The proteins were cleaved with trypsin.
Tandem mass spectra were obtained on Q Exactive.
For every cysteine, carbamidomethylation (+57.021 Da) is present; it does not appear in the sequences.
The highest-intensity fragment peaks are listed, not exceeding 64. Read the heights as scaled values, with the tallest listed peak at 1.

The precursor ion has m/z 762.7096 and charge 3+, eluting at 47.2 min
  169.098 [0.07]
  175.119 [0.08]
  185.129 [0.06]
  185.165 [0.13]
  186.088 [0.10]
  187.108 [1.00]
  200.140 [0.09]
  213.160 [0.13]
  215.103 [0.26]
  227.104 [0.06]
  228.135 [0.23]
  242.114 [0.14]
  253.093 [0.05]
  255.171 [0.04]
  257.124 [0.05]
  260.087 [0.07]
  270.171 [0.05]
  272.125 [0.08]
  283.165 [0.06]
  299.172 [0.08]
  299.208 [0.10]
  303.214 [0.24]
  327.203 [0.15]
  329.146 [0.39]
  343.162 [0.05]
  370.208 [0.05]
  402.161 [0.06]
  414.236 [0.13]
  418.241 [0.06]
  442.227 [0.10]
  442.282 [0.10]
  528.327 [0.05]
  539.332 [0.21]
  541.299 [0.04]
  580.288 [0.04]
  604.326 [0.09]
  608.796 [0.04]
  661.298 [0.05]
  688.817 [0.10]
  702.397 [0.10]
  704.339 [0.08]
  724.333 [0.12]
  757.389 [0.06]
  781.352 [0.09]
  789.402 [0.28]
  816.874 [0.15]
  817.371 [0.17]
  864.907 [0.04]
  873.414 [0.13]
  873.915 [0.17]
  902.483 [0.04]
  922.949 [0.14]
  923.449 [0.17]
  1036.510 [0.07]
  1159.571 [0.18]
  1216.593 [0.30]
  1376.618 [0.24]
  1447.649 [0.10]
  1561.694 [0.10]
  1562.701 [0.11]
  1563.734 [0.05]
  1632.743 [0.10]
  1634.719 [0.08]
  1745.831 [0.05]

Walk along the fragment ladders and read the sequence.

The precursor, m/z 762.7096 with charge state 3+, has neutral mass 2285.107 Da.

y series, C-terminal end first, starting from the mass of water plus a proton (19.018):
y2 303.214: +284.196 = a mass that would fit K + R
y3 418.241: +115.027 = D
y4 604.326: +186.085 = W
y6 789.402: +185.076 = a mass that would fit A + N, or G + Q
y7 902.483: +113.081 = L/I
y9 1159.571: +257.088 = a mass that would fit C(+57.02) + P, or E + Q
y10 1216.593: +57.022 = G
y11 1376.618: +160.025 = C(+57.02)
y12 1447.649: +71.031 = A
y13 1561.694: +114.045 = N
y14 1632.743: +71.049 = A
y15 1745.831: +113.088 = L/I
Step from the final y ion to the whole peptide (MH+): 540.28 = a gap, not read here

b ladder from the N-terminus, baseline proton = 1.007:
b2 215.103: +214.096 = a mass that would fit D + V
b3 272.125: +57.022 = G
b4 329.146: +57.021 = G
b5 442.227: +113.081 = L/I
b6 541.299: +99.072 = V

Partial sequence: <gap 214.096>GGLVLANACG<gap 257.088>L<gap 185.076>WD<gap 284.196>. Each L may be isoleucine.

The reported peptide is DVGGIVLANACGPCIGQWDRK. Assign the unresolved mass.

214.096: DV, 214.095 by calculation
257.088: PC[+57.0215], 257.083 by calculation
185.076: GQ, 185.080 by calculation
284.196: RK, 284.196 by calculation
Whole peptide: calculated 2285.105 Da, measured 2285.107.

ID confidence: almost certain, 99%
Fragment ions:
LA internal 185.129
IV-CO internal 185.165
AN internal 186.088
a2 187.108
IV internal 213.160
b2 215.103
GGI internal 228.135
ANA internal 257.124
b3 272.125
LAN internal 299.172
y2 303.214
VGGI internal 327.203
b4 329.146
LANA internal 370.208
a5 414.236
y3 418.241
b5 442.227
b6 541.299
y9++ 580.288
y4 604.326
y10++ 608.796
y11++ 688.817
y12++ 724.333
y13++ 781.352
y6 789.402
y14++ 816.874
y14++ 13C 817.371
y15-NH3++ 864.907
y15++ 873.414
y15++ 13C 873.915
y7 902.483
y16++ 922.949
y16++ 13C 923.449
y19++ 1036.510
y9 1159.571
y10 1216.593
y11 1376.618
y12 1447.649
y13 1561.694
y13 13C 1562.701
y14 1632.743
y15 1745.831